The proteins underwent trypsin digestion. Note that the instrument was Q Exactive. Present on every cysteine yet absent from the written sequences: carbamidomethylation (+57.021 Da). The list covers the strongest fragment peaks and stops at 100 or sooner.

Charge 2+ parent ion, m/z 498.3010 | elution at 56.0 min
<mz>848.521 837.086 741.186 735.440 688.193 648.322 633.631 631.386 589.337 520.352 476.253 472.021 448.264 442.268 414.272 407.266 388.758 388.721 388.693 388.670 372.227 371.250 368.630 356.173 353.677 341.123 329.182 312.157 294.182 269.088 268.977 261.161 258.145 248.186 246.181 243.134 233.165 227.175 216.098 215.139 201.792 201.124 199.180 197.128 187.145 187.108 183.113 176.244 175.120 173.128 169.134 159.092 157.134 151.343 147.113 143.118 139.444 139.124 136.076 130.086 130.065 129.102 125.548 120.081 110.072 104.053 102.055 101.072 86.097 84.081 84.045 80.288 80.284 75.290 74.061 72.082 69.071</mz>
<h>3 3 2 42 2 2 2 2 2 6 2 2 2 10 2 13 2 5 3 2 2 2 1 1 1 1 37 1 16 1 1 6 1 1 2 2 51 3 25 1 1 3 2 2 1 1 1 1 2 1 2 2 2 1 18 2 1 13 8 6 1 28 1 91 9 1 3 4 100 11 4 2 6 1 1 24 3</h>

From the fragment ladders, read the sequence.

Taking the precursor at m/z 498.3010 with its charge of 2+, we get a neutral mass of 994.587 Da.

We read the y series from the C-terminus, starting from water plus a proton (19.018):
y1 147.113: +128.095 = K
y2 294.182: +147.069 = F
y3 407.266: +113.084 = L/I
y4 520.352: +113.086 = L/I
y6 735.440: +215.088 = a gap, perhaps N + T, or Q + S
y7 848.521: +113.081 = L/I
Interval from the last y ion to the full peptide (MH+): 147.07 = F

b ions: N-terminus first, starting mass one proton (1.007):
b2 261.161: +260.154 = a gap, perhaps F + L/I
b4 476.253: +215.092 = a gap, perhaps N + T, or Q + S
b5 589.337: +113.084 = L/I
Gap between the last b ion and the whole peptide (MH+, less water): 388.25 = a gap of unknown composition

So far the sequence reads FL[gap 215.092]LLFK, with masses in place of the unread parts. Mass does not tell L from I, so L stands for either.

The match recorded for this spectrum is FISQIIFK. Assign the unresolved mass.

215.092: SQ, 215.091 by calculation
The peptide's calculated mass is 994.585 Da.

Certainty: 99%
Annotated peaks: 84.045: imm. Q-NH3, 84.081: imm. K-NH3, 86.097: imm. L/I, 101.072: imm. Q, 120.081: imm. F, 129.102: y1-H2O, 130.086: y1-NH3, 147.113: y1, 173.128: internal IS-CO, 183.113: internal IS-H2O, 199.180: internal II-CO, 201.124: internal IS, 216.098: internal SQ, 227.175: internal II, 233.165: a2, 261.161: b2, 294.182: y2, 329.182: internal ISQ, 407.266: y3, 442.268: internal ISQI, 476.253: b4, 520.352: y4, 589.337: b5, 631.386: y5-NH3, 735.440: y6, 848.521: y7